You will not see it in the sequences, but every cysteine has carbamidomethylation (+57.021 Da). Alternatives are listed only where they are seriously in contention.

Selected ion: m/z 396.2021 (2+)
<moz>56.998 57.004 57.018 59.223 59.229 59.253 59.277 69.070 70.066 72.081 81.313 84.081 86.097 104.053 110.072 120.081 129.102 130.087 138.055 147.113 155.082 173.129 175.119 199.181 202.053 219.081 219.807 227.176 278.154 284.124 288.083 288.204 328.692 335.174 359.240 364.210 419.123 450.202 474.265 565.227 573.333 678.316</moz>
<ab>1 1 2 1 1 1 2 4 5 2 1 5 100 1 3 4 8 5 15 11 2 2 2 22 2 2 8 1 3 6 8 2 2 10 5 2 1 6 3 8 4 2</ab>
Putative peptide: IIDDGMK
Match confidence: almost certain
Modified residues: none
Chemical formula: C33H58N8O12S
Calculated monoisotopic mass: 790.3895 Da
Explained intensity: 68%
Bonds covered: 6 of 6
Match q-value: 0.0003
Measured neutral mass: 790.390 Da
Residues whose order the peaks leave open: none
Fragment annotation:
- immonium K-17, 84.081
- immonium L/I, 86.097
- immonium M, 104.053
- y1-18, 129.102
- y1-17, 130.087
- y1, 147.113
- a2, 199.181
- b2, 227.176
- y2, 278.154
- int(DDG), 288.083
- y3, 335.174
- int(DDGM), 419.123
- y4, 450.202
- y5, 565.227
- y6, 678.316

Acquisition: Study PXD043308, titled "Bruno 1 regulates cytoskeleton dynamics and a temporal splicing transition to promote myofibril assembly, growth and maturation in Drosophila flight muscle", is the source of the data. The sample under study is from Drosophila melanogaster. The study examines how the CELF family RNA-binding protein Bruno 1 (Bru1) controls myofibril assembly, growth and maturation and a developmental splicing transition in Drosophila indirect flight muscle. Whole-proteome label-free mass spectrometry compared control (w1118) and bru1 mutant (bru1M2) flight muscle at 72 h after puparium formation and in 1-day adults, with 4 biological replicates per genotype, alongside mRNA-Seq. Conditions of this sample: material: flight muscle. Proteins were proteolysed with trypsin. Spectra were acquired by HCD fragmentation; the instrument was Q Exactive HF.